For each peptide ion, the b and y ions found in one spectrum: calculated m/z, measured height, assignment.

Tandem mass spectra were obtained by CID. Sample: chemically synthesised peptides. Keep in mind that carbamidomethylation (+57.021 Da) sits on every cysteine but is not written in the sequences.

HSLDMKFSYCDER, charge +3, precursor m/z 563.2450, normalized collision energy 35
175.119 5 y1
210.098 1 y3^2
225.098 7 b2
227.108 2 b4^2
290.113 3 y4^2
292.628 1 b5^2
304.162 69 y2
338.182 2 b3
371.645 4 y5^2
415.161 2 y6^2
419.188 3 y3
430.210 8 b7^2
453.209 40 b4
473.726 4 b8^2
488.695 10 y7^2
552.743 5 y8^2
555.258 31 b9^2
579.219 10 y4
584.250 10 b5
618.263 83 y9^2
635.273 3 b10^2
675.776 7 y10^2
692.787 100 b11^2
712.345 13 b6
732.318 24 y11^2
742.282 16 y5
757.308 5 b12^2
775.834 40 y12^2
829.315 26 y6
859.413 1 b7
946.445 1 b8
976.383 22 y7
1104.478 1 y8
1109.508 1 b9
1235.518 1 y9

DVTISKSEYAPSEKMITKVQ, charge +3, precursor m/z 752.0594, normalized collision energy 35
215.103 1 b2
238.147 1 y4^2
246.145 6 y2
316.150 11 b3
360.210 1 y6^2
366.200 1 b7^2
374.240 6 y3
424.257 8 y7^2
429.234 4 b4
475.287 16 y4
488.778 2 y8^2
512.253 1 b9^2
516.266 6 b5
532.294 2 y9^2
547.772 1 b10^2
580.821 51 y10^2
588.372 19 y5
596.298 2 b11^2
616.339 11 y11^2
639.814 2 b12^2
644.361 3 b6
697.871 26 y12^2
704.336 8 b13^2
719.412 37 y6
731.393 11 b7
762.392 7 y13^2
768.383 1 b14^2
805.908 59 y14^2
833.903 13 b15^2
847.507 14 y7
860.436 11 b8
869.956 31 y15^2
890.445 8 b16^2
913.472 100 y16^2
940.969 5 b17^2
970.014 30 y17^2
976.550 3 y8
1005.017 44 b18^2
1020.538 40 y18^2
1023.499 10 b9
1054.551 57 b19^2
1063.582 6 y9
1094.536 22 b10
1160.634 16 y10
1191.589 1 b11
1231.672 3 y11
1278.621 1 b12
1394.735 1 y12
1407.664 5 b13
1523.777 1 y13
1535.759 1 b14
1610.809 1 y14
1666.799 1 b15
1779.883 1 b16
1880.931 1 b17

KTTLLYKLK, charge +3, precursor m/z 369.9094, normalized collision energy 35
147.113 8 y1
166.102 1 b3^2
194.650 1 y3^2
222.644 1 b4^2
230.150 2 b2
260.197 9 y2
276.181 24 y4^2
279.186 2 b5^2
331.198 5 b3
332.723 17 y5^2
360.718 8 b6^2
388.292 15 y3
389.265 6 y6^2
439.789 13 y7^2
444.282 33 b4
481.308 33 b8^2
490.313 100 y8^2
551.355 61 y4
557.366 9 b5
664.439 12 y5
720.429 2 b6
777.523 6 y6
848.524 1 b7
878.571 1 y7

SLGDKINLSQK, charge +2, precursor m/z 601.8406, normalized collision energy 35
201.123 11 b2
251.137 1 b5^2
258.145 11 b3
275.171 5 y2
295.169 1 y5^2
307.679 1 b6^2
351.711 1 y6^2
362.203 23 y3
364.701 1 b7^2
373.172 12 b4
415.758 15 y7^2
421.243 1 b8^2
464.759 4 b9^2
473.272 8 y8^2
475.287 12 y4
501.783 100 y9^2
558.325 21 y10^2
589.330 45 y5
614.351 15 b6
702.414 51 y6
728.394 11 b7
830.509 29 y7
841.478 20 b8
928.510 13 b9
945.536 8 y8
1002.558 43 y9
1056.568 17 b10
1115.642 1 y10

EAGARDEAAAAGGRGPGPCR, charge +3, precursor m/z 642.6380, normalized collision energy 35
175.119 1 y1
201.087 2 b2
243.127 1 b5^2
245.116 2 y4^2
258.108 5 b3
293.642 5 y5^2
322.153 4 y6^2
329.146 1 b4
335.150 3 y2
365.162 1 b7^2
400.203 17 y7^2
400.680 17 b8^2
428.714 5 y8^2
432.202 16 y3
436.199 10 b9^2
457.225 13 y9^2
471.717 8 b10^2
485.247 16 b5
489.224 16 y4
492.743 19 y10^2
507.236 2 b11^2
528.262 32 y11^2
563.780 41 y12^2
564.257 41 b13^2
586.277 54 y5
643.298 3 y6
663.820 90 y14^2
670.819 34 b15^2
719.345 5 b16^2
721.334 100 y15^2
729.316 30 b7
747.856 34 b17^2
796.382 10 b18^2
799.384 3 y16^2
799.399 3 y7
800.353 18 b8
856.421 4 y8
863.414 9 y18^2
871.390 30 b9
876.398 64 b19^2
913.442 2 y9
942.428 31 b10
984.479 1 y10
1013.465 19 b11
1055.516 1 y11
1070.486 5 b12
1126.553 2 y12
1127.508 7 b13
1197.591 1 y13
1283.609 1 b14

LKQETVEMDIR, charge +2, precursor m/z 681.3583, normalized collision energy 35
242.186 13 b2
288.203 76 y2
332.160 1 y5^2
350.205 1 b6^2
370.245 12 b3
403.230 4 y3
432.218 2 y7^2
480.247 1 b8^2
499.287 5 b4
534.270 13 y4
560.769 20 y9^2
594.302 2 b10^2
600.335 7 b5
624.816 18 y10^2
663.313 81 y5
699.404 8 b6
762.381 16 y6
828.446 8 b7
863.429 30 y7
959.487 4 b8
992.472 30 y8
1074.514 100 b9
1120.530 66 y9
1187.598 4 b10
1248.625 1 y10

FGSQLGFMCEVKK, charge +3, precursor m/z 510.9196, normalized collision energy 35
147.113 1 y1
205.097 12 b2
252.163 1 y4^2
275.208 1 y2
292.129 3 b3
332.178 3 y5^2
374.276 3 y3
397.699 11 y6^2
420.188 5 b4
471.233 4 y7^2
499.744 31 y8^2
503.319 2 y4
533.272 4 b5
556.286 18 y9^2
590.293 2 b6
620.315 9 y10^2
663.831 86 y11^2
692.342 100 y12^2
692.823 100 b12^2
737.362 4 b7
794.390 6 y6
868.402 1 b8
941.458 1 y7
998.480 1 y8
1111.564 1 y9
1157.475 1 b10
1239.622 1 y10
1256.544 1 b11